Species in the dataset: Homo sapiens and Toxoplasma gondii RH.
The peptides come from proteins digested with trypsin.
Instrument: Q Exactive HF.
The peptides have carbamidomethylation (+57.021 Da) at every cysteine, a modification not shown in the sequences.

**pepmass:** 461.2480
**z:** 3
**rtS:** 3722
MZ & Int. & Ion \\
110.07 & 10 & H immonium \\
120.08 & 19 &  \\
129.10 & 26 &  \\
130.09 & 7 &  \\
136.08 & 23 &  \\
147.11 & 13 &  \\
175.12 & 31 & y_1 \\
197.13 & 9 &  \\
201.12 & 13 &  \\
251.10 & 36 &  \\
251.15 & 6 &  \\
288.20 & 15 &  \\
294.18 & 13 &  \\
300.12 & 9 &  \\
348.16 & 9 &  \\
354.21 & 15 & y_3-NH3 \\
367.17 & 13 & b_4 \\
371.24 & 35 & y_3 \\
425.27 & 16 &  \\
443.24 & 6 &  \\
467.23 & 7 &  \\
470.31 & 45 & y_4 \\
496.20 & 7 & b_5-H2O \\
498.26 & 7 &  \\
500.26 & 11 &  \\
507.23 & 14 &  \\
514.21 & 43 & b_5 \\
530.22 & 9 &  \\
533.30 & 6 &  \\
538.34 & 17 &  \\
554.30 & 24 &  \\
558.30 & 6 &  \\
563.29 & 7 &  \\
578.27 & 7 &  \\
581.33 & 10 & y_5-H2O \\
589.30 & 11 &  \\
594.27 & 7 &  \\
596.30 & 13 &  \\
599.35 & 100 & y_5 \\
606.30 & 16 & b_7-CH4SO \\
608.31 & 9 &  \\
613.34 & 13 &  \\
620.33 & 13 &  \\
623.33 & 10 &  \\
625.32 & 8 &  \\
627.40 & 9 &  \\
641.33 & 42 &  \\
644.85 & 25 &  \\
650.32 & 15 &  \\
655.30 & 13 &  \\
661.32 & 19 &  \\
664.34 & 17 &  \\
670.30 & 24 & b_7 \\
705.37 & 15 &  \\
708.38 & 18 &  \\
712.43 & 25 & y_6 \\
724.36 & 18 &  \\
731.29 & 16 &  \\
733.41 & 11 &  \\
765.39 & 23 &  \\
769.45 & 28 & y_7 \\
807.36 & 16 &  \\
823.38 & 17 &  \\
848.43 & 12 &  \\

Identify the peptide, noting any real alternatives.
1) AHASM(+15.99)VGIEVPVR [98%]

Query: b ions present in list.
b4, b5 and b7.